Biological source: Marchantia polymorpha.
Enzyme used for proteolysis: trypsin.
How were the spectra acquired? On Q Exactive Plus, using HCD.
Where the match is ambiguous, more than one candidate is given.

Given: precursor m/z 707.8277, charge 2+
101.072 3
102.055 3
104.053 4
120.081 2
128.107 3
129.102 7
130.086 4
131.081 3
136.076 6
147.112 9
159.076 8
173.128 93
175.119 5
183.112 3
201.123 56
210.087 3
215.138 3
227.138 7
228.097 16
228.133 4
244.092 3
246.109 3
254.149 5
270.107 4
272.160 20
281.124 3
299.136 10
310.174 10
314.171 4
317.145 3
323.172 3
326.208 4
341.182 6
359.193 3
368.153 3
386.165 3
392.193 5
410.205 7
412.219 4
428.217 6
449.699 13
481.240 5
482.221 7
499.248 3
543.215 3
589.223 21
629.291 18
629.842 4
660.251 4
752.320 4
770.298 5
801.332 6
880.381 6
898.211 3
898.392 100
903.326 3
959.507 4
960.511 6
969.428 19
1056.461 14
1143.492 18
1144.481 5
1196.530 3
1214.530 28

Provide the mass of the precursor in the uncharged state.
The m/z less the proton mass (1.00728), all multiplied by 2, is 1413.641 Da.

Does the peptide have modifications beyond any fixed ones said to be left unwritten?
No, there is none to report.

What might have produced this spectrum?
SIASSAPGDFGDYK - firm, 99%

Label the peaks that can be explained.
898.392 [y8]; 173.128 [a2]; 201.123 [b2]; 1214.530 [y12]; 589.223 [internal PGDFGD]; 272.160 [b3]; 969.428 [y9]; 629.291 [y5]; 1143.492 [y11]; 228.097 [internal ASS-H2O]; 1056.461 [y10]; 449.699 [y8 2+]; 310.174 [y2]; 147.112 [y1]; 159.076 [internal AS]; 129.102 [y1-H2O]; 482.221 [y4]; 801.332 [y7]; 341.182 [b4-H2O]; 136.076 [imm Y]; 428.217 [b5-H2O]; 880.381 [y8-H2O]; 254.149 [b3-H2O]; 270.107 [internal PGD]; 130.086 [y1-NH3]; 131.081 [internal AS-CO]; 499.248 [b6-H2O]; 359.193 [b4]; 246.109 [internal ASS]; 183.112 [b2-H2O]; 317.145 [internal ASSA]; 120.081 [imm F]

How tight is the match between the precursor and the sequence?
A theoretical m/z of 707.8279 puts the error at -0.3 ppm.

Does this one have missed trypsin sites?
No.

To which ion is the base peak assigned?
Peak at m/z 898.392, assigned y8: the last 8 residues (PGDFGDYK), charge 1+.

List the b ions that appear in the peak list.
b2, b3 and b4.